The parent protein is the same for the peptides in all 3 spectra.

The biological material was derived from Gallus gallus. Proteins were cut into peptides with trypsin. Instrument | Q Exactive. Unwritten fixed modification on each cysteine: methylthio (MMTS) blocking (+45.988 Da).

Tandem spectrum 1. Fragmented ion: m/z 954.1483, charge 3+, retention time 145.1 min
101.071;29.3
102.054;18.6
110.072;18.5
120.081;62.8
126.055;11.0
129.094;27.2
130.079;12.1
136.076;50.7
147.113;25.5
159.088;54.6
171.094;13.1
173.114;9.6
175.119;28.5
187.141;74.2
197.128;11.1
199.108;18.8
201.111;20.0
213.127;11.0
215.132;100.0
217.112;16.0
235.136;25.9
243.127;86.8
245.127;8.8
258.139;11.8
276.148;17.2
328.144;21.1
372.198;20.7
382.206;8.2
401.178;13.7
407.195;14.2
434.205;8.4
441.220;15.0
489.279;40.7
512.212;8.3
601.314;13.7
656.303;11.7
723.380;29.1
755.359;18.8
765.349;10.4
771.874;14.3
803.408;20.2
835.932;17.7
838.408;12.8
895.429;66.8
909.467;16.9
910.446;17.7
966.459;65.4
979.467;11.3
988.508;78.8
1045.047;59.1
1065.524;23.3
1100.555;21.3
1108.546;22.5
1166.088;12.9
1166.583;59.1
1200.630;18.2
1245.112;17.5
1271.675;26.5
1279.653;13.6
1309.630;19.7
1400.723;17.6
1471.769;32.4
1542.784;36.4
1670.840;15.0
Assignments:
- 147.113: y1 +K
- 407.195: y3 +ME
- 803.408: y6 +PWL
- 1200.630: y9 +QLR
- 1271.675: y10 +A
- 1400.723: y11 +E
- 1471.769: y12 +A
- 1542.784: y13 +A
- 1670.840: y14 +Q
- 835.932: y14^2
- 909.467: y15^2 +F
- 988.508: y17^2 +AS
- 1045.047: y18^2 +L
- 1166.088: y20^2 +NQ
- 1245.112: y22^2 +SA
- 1309.630: y23^2 +E
- 258.139: y2-18
- 1100.555: y19-17^2
- 401.178: internal-SANQ
- 101.071: imm. Q
- 102.054: imm. E
- 120.081: imm. F
- 159.088: imm. W
Call: LEESANQLASFQAAEAQLRPWLMEK
How sure: confident, 99%

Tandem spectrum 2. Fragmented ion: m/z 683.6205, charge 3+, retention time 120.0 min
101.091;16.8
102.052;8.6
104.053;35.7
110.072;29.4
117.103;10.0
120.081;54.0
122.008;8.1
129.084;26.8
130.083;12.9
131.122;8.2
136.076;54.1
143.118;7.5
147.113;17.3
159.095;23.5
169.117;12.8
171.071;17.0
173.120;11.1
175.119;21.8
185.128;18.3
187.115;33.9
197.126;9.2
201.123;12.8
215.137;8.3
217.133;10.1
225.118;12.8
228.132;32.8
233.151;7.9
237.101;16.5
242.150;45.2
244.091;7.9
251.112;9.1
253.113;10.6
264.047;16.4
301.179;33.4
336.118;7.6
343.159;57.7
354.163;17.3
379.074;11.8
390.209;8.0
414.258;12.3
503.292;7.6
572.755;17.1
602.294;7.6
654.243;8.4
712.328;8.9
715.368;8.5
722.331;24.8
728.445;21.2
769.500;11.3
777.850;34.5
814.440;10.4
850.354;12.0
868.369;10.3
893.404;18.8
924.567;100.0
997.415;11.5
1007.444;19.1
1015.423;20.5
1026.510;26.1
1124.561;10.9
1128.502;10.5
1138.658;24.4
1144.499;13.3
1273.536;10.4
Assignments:
- 175.119: y1 +R
- 390.209: y3 +NT
- 503.292: y4 +I
- 1007.444: y8
- 1144.499: y9 +H
- 572.755: y9^2
- 1273.536: y10 +E
- 722.331: y12^2 +GL
- 893.404: y15^2 +DVQ
- 264.047: b2 +NC
- 379.074: b3 +D
- 777.850: y13-17^2
- 343.159: internal-DVQ
- 104.053: imm. M
- 110.072: imm. H
Call: NCDVQGLEHDMEEINTR
How sure: confident, 99%

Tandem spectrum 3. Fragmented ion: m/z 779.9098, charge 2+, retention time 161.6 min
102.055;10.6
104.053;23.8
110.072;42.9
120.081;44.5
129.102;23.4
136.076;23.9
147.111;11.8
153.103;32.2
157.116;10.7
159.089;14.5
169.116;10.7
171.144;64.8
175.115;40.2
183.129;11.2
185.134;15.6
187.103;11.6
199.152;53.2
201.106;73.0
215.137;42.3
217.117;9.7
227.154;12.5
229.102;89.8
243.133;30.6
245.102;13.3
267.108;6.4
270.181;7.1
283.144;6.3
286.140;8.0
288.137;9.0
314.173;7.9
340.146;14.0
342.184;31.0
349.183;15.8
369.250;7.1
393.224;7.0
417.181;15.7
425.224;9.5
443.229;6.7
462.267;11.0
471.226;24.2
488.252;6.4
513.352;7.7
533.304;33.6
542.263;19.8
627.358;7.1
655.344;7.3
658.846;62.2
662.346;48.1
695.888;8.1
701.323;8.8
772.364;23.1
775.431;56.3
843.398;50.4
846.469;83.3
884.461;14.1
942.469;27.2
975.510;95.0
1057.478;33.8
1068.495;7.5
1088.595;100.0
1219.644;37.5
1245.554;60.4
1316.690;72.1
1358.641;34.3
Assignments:
- 349.183: y3 +SSR
- 462.267: y4 +L
- 533.304: y5 +A
- 662.346: y6 +E
- 775.431: y7 +L
- 846.469: y8 +A
- 975.510: y9 +E
- 1088.595: y10 +L
- 1219.644: y11 +M
- 1316.690: y12 +P
- 658.846: y12^2
- 243.133: b2 +IE
- 471.226: b4 +PM
- 215.137: a2
- 443.229: a4
- 201.106: internal-PM-28
- 229.102: internal-PM
- 314.173: internal-LEA
- 342.184: internal-PML
- 542.263: internal-PMLEA
- 655.344: internal-PMLEAL
- 102.055: imm. E
- 104.053: imm. M
Call: IEPMLEALEALSSR
How sure: confident, 99%
Likely interfering peptide: VVIGMDVAASEFYR (2+, m/z 778.89): b4 369.250, y5 701.323, y6 772.364, y7 843.398, y8 942.469, y11 1245.554, y12 1358.641

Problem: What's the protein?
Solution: Microtubule actin crosslinking factor 1 (MACF1, A0A8V0Z4R2).